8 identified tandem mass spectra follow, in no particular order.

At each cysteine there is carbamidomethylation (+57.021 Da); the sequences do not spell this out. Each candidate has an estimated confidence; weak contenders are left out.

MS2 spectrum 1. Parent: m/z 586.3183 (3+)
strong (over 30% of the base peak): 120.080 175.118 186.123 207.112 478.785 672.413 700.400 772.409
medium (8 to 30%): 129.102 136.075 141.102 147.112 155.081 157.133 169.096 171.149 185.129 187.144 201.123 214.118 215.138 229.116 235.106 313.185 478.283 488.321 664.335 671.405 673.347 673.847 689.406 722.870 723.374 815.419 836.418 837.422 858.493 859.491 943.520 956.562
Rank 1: NVVVECLKDPDISIR
Match confidence: fairly high, 90%
Peak labels:
- 175.12: y1
- 186.12: a2
- 214.12: b2
- 313.19: b3
- 488.32: y4
- 664.34: y11-H2O++
- 673.35: y11++
- 673.85: y11++ isotope
- 700.40: y6
- 722.87: y12++
- 723.37: y12++ isotope
- 772.41: y13++
- 815.42: y7
- 943.52: y8

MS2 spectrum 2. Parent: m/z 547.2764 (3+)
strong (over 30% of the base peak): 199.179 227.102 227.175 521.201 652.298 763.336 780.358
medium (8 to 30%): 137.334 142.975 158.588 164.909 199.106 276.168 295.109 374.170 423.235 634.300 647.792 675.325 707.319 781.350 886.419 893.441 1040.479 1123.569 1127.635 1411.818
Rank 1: IIPEFM(ox)IQGGDFTR
Match confidence: high, 99%
Peak labels:
- 199.11: PE-CO internal
- 199.18: a2
- 227.10: PE internal
- 227.18: b2
- 276.17: y2
- 295.11: FM(ox) internal
- 374.17: PEF internal
- 423.24: y3
- 521.20: PEFM(ox) internal
- 634.30: y6-H2O
- 652.30: y6
- 675.33: y12-CH4SO++
- 707.32: y12++
- 763.34: y7-NH3
- 780.36: y7
- 893.44: y8
- 1040.48: y9

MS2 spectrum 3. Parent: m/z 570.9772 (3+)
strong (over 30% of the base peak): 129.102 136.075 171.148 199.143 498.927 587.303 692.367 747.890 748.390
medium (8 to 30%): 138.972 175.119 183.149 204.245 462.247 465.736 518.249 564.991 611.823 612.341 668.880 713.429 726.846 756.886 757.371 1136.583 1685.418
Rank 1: VVEPLKDFHKDEVR
Match confidence: fairly high, 90%
Peak labels:
- 171.15: a2
- 175.12: y1
- 199.14: b2
- 465.74: y7++
- 518.25: y4
- 587.30: y9++
- 692.37: y11++
- 747.89: y12-H2O++
- 748.39: y12-NH3++
- 756.89: y12++

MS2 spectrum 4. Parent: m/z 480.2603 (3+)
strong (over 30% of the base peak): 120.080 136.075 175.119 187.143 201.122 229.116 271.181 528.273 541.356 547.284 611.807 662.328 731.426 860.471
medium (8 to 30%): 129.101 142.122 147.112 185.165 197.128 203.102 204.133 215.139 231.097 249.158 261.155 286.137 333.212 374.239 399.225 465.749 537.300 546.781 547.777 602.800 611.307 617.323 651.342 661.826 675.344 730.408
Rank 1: KAAQEFINYLNK
Match confidence: high, 99%
Peak labels:
- 120.08: imm. F
- 129.10: y1-H2O
- 136.08: imm. Y
- 147.11: y1
- 261.16: y2
- 374.24: y3
- 528.27: b5
- 537.30: y4
- 611.31: y10-H2O++
- 611.81: y10-NH3++
- 651.34: y5
- 675.34: b6

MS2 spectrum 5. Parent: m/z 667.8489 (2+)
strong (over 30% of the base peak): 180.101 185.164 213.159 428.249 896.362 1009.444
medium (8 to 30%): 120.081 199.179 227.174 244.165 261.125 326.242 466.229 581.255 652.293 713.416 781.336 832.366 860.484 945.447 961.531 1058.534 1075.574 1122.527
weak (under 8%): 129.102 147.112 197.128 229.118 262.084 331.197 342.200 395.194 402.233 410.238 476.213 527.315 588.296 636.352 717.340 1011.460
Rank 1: LVILDEADAM(ox)TK
Match confidence: high, 99%
Peak labels:
- 129.10: y1-H2O
- 147.11: y1
- 185.16: a2
- 199.18: IL-CO internal
- 213.16: b2
- 227.17: IL internal
- 229.12: LD internal
- 326.24: b3
- 331.20: y3-CH4SO
- 342.20: ILD internal
- 395.19: y3
- 402.23: y4-CH4SO
- 466.23: y4
- 581.26: y5
- 588.30: y6-CH4SO
- 652.29: y6
- 717.34: y7-CH4SO
- 781.34: y7
- 832.37: y8-CH4SO
- 896.36: y8
- 945.45: y9-CH4SO
- 1009.44: y9
- 1058.53: y10-CH4SO
- 1122.53: y10

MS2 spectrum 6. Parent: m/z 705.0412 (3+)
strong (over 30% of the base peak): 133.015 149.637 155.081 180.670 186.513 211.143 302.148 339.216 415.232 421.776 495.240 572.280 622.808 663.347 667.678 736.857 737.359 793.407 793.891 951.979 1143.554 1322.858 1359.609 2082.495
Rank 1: IPGFLIIDTPGHESFSNLR
Match confidence: fairly high, 90%
Peak labels:
- 155.08: PG internal
- 211.14: b2
- 302.15: PGF internal
- 415.23: b4
- 495.24: y8++
- 572.28: y10++
- 622.81: y11++
- 736.86: y13++
- 737.36: y13++ isotope
- 793.41: y14++
- 951.98: y17++
- 1143.55: y10
- 1359.61: y12

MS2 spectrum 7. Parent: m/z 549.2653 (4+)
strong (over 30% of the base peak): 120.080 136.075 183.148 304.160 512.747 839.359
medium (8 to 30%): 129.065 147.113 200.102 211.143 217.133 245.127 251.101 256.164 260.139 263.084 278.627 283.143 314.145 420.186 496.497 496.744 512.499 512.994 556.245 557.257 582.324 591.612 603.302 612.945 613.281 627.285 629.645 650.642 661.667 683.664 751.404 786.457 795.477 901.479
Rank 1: FPLSVRPFYTM(ox)PDAHDER
Match confidence: fairly high, 90%
Peak labels:
- 120.08: imm. F
- 136.08: imm. Y
- 183.15: PL-CO internal
- 211.14: PL internal
- 217.13: a2
- 245.13: b2
- 278.63: y4++
- 304.16: y2
- 314.15: y5++
- 420.19: y7++
- 512.50: y17++++
- 512.75: y17++++ isotope
- 512.99: y17++++ 2nd isotope
- 556.25: y4
- 612.95: y15+++
- 613.28: y15+++ isotope
- 627.29: y5
- 650.64: y16+++
- 839.36: y7

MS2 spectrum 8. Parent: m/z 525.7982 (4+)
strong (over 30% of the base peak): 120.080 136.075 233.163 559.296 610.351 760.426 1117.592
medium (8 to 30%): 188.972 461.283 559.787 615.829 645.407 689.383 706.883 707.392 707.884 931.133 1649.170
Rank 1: EKAPAIIFIDELDAIGTKR
Match confidence: fairly high, 90%
Peak labels:
- 120.08: imm. F
- 461.28: y4
- 559.30: y10++
- 610.35: b6
- 615.83: y11++
- 645.41: y6
- 689.38: y12++
- 760.43: y7
- 1117.59: y10

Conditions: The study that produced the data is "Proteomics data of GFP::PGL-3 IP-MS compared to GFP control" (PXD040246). The sample was prepared from Caenorhabditis elegans. Embryo extracts incubated with GFP-Trap beads, washed, boiled in SDS buffer, SDS-PAGE and in-gel digestion; nanoLC (C18, 73-min gradient) on Orbitrap Exploris 480 with FAIMS Pro (CV -45/-65), DDA, label-free quantification. Experimental condition: material: embryos; treatment: heat stress (26 °C); extract: GFP-Trap immunoprecipitation. The digesting enzyme was trypsin. The measurements used Orbitrap Exploris 480 as the mass spectrometer and HCD for fragmentation.